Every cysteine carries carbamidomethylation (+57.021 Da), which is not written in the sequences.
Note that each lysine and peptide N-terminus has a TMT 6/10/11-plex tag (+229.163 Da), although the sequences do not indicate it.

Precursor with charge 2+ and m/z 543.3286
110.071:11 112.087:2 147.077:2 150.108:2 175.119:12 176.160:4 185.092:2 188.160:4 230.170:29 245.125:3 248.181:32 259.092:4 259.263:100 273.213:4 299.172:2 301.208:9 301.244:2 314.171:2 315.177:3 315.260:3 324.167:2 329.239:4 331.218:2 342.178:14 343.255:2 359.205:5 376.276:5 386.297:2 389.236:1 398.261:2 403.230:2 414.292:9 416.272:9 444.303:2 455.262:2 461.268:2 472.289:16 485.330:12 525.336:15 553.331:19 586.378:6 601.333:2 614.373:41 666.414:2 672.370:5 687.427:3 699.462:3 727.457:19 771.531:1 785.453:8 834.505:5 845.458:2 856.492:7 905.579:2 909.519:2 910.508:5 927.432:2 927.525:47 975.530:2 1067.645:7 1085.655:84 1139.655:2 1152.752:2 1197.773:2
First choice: ALAELPSR
Confidence: 0.99
Molecular formula: C45[13C]4H85N12[15N]O14
Calculated mass: 1084.6443 Da
Precursor mass error: -1.6 ppm
Matched intensity: 47%
Bond coverage: 6 of 7
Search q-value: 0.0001
Source protein: Large ribosomal subunit protein uL10 (rplJ, P42923)
Position in protein: 125-132
Neutral mass: 1084.643 Da
Residues the ladder does not order: P6-S7
Fragment assignments: 112.087 immonium R-17; 175.119 y1; 230.170 cleaved tag; 245.125 y2-17; 273.213 a1; 301.208 b1; 314.171 internal LAE; 342.178 y3-17; 359.205 y3; 386.297 a2; 414.292 b2; 455.262 y4-17; 472.289 y4; 485.330 b3; 586.378 a4; 601.333 y5; 614.373 b4; 672.370 y6; 699.462 a5; 727.457 b5; 785.453 y7; 1085.655 prec

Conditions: The sample originates from Bacillus subtilis PY79. Sample conditions: strain: PY79; material: mature spores; extract: high pH reversed-phase peptide fraction; fraction: 6. Digestion protease: trypsin. Measured on Orbitrap Fusion.